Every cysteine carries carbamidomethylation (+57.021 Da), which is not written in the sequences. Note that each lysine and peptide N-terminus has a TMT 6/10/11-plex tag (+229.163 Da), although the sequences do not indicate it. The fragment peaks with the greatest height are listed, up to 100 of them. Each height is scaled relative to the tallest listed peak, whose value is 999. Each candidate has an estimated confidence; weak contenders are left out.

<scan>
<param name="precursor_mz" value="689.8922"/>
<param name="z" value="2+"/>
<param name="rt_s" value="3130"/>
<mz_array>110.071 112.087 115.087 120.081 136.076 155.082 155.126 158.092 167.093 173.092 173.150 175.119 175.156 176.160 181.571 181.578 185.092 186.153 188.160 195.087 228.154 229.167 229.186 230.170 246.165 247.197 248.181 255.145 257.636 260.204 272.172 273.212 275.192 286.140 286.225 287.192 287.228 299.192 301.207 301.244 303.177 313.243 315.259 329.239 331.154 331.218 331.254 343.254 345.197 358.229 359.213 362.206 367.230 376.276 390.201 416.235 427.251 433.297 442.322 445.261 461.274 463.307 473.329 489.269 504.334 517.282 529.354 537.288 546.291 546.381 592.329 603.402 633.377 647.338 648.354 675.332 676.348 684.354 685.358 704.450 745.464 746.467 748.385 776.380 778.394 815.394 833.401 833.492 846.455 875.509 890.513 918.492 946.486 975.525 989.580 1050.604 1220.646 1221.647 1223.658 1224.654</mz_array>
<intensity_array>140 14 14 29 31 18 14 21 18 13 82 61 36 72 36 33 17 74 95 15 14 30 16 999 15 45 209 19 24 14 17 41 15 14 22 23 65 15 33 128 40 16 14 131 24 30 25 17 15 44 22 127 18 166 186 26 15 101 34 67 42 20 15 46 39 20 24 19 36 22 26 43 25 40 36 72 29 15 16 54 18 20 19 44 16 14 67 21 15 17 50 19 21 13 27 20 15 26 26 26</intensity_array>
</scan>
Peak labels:
ion	m/z
y1 +K	376.276
y2 +G	433.297
y3 +I	546.381
y4 +G	603.402
y5 +T	704.450
y6 +E	833.492
y7 +G	890.513
y8 +V	989.580
b1 +C	390.201
b2 +V	489.269
b3 +G	546.291
b4 +E	675.332
b5 +T	776.380
b6 +G	833.401
b7 +I	946.486
y3-NH3	529.354
b6-H2O	815.394
a1	362.206
a2	461.274
a4	647.338
a5	748.385
a7	918.492
internal VGE	286.140
tag ion	230.170
Proposed peptide: CVGETGIGK (uncertain); else CVGETGLGK (uncertain)
Leucine and isoleucine cannot be told apart here.

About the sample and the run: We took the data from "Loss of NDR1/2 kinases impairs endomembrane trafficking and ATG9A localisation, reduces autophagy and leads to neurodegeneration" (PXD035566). Derived from Mus musculus. Sample conditions: strain: C57BL/6J background; material: hippocampus; time: postnatal day 20; extract: total proteome (phospho-enrichment flow-through), high-pH reversed-phase fraction; tmt mix: 5 control and 5 Ndr1/2 double knockout hippocampi; fraction: high-pH fraction 4. Proteolytic enzyme: trypsin. Instrument: Orbitrap Eclipse; fragmentation: HCD.